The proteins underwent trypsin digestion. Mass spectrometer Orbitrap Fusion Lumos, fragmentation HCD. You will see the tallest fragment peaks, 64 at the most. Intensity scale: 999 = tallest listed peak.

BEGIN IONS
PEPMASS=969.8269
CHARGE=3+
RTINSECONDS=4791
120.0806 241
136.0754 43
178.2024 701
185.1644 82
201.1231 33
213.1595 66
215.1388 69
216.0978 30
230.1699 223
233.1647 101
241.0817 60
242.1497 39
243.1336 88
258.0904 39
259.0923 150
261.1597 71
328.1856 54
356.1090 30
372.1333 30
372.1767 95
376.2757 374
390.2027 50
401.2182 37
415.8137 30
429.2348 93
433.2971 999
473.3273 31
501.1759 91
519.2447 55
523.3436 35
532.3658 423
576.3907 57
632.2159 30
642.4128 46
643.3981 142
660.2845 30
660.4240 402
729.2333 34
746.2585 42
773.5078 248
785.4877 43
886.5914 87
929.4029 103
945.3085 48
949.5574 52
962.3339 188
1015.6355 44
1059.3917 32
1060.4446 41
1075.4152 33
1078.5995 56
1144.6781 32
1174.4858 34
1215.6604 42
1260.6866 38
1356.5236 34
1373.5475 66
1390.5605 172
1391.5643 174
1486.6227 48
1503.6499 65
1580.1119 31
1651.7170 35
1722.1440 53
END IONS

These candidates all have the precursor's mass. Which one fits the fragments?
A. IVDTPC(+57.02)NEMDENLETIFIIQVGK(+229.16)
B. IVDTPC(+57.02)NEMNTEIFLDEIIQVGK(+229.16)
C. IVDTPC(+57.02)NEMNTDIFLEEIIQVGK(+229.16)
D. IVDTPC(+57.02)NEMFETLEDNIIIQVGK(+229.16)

Candidate C. Ion types: b and y; matched: 11 for A, 13 for B, 16 for C and 11 for D.

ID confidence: 99%
Explained peaks: 120.0806 is imm(F), 185.1644 is a2, 213.1595 is b2, 215.1388 is internal-LE-28, 216.0978 is internal-NT, 230.1699 is tag ion, 233.1647 is internal-IF-28, 241.0817 is internal-EE-18, 242.1497 is internal-IQ, 243.1336 is internal-LE, 258.0904 is internal-PC(+57.02), 259.0923 is internal-EE, 261.1597 is internal-IF, 328.1856 is b3, 372.1333 is internal-PC(+57.02)N, 372.1767 is internal-LEE, 376.2757 is y1, 390.2027 is internal-FLE, 429.2348 is b4, 433.2971 is y2, 501.1759 is internal-PC(+57.02)NE, 519.2447 is internal-FLEE, 532.3658 is y3, 632.2159 is internal-PC(+57.02)NEM, 642.4128 is y4-18, 643.3981 is y4-17, 660.4240 is y4, 746.2585 is internal-PC(+57.02)NEMN, 773.5078 is y5, 886.5914 is y6, 929.4029 is b8, 1015.6355 is y7, 1060.4446 is b9, 1144.6781 is y8, 1174.4858 is b10, 1390.5605 is b12, 1391.5643 is b12 M+1, 1486.6227 is b13-17, 1503.6499 is b13